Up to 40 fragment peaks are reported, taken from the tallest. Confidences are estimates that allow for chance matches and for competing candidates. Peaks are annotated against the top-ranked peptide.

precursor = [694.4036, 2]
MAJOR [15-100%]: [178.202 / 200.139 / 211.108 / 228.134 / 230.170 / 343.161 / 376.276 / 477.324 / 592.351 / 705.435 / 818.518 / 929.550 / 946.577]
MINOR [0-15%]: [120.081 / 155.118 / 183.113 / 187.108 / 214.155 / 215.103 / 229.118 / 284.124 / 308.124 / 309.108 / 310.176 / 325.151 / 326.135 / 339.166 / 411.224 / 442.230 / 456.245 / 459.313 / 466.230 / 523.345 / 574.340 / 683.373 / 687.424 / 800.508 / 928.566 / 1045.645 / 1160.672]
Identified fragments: y_1 (376.276), y_2 (477.324), y_3 (592.351), y_4 (705.435), y_5 (818.518), y_6 (946.577), y_7 (1045.645), y_8 (1160.672), b_2 (228.134), b_3 (343.161), b_4 (442.230), b_6 (683.373), y_2-18 (459.313), y_3-18 (574.340), y_4-18 (687.424), y_5-18 (800.508), y_6-18 (928.566), y_6-17 (929.550), b_2-17 (211.108), b_3-18 (325.151), b_3-17 (326.135), a_2 (200.139), int DV-28 (187.108), int DV (215.103), int LD (229.118), int LDVQ (456.245), tag ion (230.170)
Likeliest peptide: NLDVQLLDTK(tmt) [high]
PTMs: a TMT 6/10/11-plex tag on K10
Error: +0.4 ppm
Cleavages seen: 8 of 9
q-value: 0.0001
Residues the ladder does not order: N1-L2

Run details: The biological source of the sample is Mus musculus. Conditions of this sample: run type: fraction series; material: liver; genotype: Hlcs floxed; time: 24 h fasted; tmt mix: eGFP-injected control and iCre-injected Hlcs liver knockout; fraction: 17. Proteolytic enzyme: trypsin. Spectra were recorded on Orbitrap Fusion Lumos using HCD fragmentation.